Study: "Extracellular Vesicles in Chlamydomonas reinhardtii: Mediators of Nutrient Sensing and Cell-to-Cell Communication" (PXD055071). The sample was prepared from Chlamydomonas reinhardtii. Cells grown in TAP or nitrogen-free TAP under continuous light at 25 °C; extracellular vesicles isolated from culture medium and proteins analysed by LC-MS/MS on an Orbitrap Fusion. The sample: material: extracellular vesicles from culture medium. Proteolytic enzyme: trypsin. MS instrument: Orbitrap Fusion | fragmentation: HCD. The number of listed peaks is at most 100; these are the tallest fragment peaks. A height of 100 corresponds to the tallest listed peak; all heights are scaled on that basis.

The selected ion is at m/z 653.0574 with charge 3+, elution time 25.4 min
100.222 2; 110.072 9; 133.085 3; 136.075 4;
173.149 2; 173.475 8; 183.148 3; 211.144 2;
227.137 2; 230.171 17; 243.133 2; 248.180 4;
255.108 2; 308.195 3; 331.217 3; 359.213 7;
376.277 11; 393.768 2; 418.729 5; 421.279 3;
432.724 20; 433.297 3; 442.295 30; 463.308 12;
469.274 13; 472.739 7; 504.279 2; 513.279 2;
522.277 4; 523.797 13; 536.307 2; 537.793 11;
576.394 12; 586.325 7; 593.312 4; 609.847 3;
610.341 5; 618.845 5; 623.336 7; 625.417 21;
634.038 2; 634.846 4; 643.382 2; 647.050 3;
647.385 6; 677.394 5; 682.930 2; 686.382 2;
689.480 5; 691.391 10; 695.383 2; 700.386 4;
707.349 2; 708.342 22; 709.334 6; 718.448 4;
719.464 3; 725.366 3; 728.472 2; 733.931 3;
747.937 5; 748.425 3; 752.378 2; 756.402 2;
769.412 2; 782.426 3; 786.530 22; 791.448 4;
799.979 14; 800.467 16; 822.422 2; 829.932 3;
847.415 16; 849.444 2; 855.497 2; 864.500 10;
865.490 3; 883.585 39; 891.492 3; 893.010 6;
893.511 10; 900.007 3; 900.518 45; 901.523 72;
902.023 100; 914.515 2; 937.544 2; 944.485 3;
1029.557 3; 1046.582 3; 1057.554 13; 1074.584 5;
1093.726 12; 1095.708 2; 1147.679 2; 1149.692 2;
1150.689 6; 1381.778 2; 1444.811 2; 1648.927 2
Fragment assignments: 376.277 (y1 +K(tmt)), 463.308 (y2 +S), 576.394 (y3 +L), 689.480 (y4 +I), 786.530 (y5 +P), 393.768 (y5²⁺), 883.585 (y6 +P), 442.295 (y6²⁺), 1093.726 (y8 +PL), 625.417 (y9²⁺ +R), 682.930 (y10²⁺ +D), 718.448 (y11²⁺ +A), 799.979 (y12²⁺ +Y), 359.213 (b1 +(tmt)-E), 522.277 (b2 +Y), 593.312 (b3 +A), 708.342 (b4 +D), 432.724 (b5²⁺ +R), 1074.584 (b7 +PL), 537.793 (b7²⁺), 586.325 (b8²⁺ +P), 634.846 (b9²⁺ +P), 1381.778 (b10 +I), 691.391 (b10²⁺), 747.937 (b11²⁺ +L), 791.448 (b12²⁺ +S), 433.297 (y6-H2O²⁺), 847.415 (b5-NH3), 472.739 (b6-NH3²⁺), 1057.554 (b7-NH3), 331.217 (a1), 1046.582 (a7), 647.050 (prec-H2O³⁺), 647.385 (prec-NH3³⁺), 183.148 (internal PL-CO), 211.144 (internal PL), 421.279 (internal LPPI), 136.075 (Imm-Y), 230.171 (whole tag)
Best hit: (tmt)-EYADRPLPPILSK(tmt)
Certainty: near certain, 99%
Formula: C85[13C]8H151N19[15N]2O24
Theoretical neutral mass: 1956.1450 Da
Share of listed intensity explained: 46%
Backbone bonds with an ion: 11 of 12
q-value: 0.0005
Source protein: Uncharacterized protein (CHLRE_09g396438v5, A0A2K3DEL6)